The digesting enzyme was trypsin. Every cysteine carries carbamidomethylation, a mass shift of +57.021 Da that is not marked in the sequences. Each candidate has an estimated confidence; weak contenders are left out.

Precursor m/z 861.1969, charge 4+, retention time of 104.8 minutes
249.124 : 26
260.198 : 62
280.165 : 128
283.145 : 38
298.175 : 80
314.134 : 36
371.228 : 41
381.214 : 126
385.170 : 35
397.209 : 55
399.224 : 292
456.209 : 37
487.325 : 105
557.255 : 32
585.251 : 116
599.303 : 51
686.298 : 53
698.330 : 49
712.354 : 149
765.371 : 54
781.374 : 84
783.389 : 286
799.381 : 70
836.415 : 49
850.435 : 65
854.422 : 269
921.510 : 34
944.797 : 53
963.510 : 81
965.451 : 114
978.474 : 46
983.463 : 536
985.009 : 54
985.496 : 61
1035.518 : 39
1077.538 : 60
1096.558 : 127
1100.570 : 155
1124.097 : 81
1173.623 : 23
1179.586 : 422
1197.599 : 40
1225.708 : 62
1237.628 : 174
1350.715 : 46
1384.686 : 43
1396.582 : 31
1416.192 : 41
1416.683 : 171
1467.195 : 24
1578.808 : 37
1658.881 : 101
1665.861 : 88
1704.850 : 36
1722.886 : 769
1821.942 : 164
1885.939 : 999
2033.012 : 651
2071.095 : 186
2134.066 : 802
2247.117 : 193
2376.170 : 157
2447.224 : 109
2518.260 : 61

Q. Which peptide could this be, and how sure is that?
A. LVPSITPSEAAELTFYGSEVIHHLTM[Oxidation]DQVIK - 99%

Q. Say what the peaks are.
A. 249.124 int. TF | 260.198 y2 | 280.165 int. PSI-H2O | 298.175 int. PSI | 314.134 int. PSE | 385.170 int. PSEA | 399.224 int. PSIT | 456.209 int. PSEAA | 487.325 y4 | 585.251 int. PSEAAE | 850.435 y7 | 963.510 y8 | 1100.570 y9 | 1124.097 y19(2+) | 1179.586 y20-H2O(2+) | 1237.628 y10 | 1350.715 y11 | 1416.192 y25(2+) | 1578.808 y13 | 1658.881 y15-CH4SO | 1665.861 y14 | 1704.850 y15-H2O | 1722.886 y15 | 1821.942 y16-CH4SO | 1885.939 y16 | 2033.012 y17 | 2134.066 y18 | 2247.117 y19 | 2376.170 y20 | 2447.224 y21 | 2518.260 y22

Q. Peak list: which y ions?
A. y2, y4, y7, y8, y9, y10, y11, y13, y14, y15, y16, y17, y18, y19, y20, y21, y22 and y25.